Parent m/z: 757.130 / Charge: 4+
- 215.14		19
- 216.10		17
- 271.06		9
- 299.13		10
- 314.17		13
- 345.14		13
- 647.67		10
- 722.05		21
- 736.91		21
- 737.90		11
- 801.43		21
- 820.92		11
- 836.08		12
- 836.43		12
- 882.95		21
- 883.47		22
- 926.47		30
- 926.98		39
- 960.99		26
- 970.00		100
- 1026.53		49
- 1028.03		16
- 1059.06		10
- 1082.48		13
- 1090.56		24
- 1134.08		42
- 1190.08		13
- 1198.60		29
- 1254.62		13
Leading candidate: AEITSQESQISSYEEELLKAREELSR
Posterior probability: 0.90
PTMs: none
Formula: C127H209N35O50
Calculated mass: 3024.4888 Da
Share of listed intensity explained: 63%
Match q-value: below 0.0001
Protein: Epidermal growth factor receptor substrate 15 (Eps15, P42567)
Position in protein: 431-456
Organism: Mus musculus
What each peak is:
m/z 216.10: int SQ
m/z 314.17: b3
m/z 736.91: y12 2+
m/z 801.43: y13 2+
m/z 882.95: y14 2+
m/z 926.47: y15 2+
m/z 960.99: y16-H2O 2+
m/z 970.00: y16 2+
m/z 1026.53: y17 2+
m/z 1090.56: y18 2+
m/z 1134.08: y19 2+
m/z 1190.08: y20-NH3 2+
m/z 1198.60: y20 2+

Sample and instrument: Species sampled: Mus musculus. Digested with trypsin. The measurements used Orbitrap Exploris 480 as the mass spectrometer and HCD for fragmentation.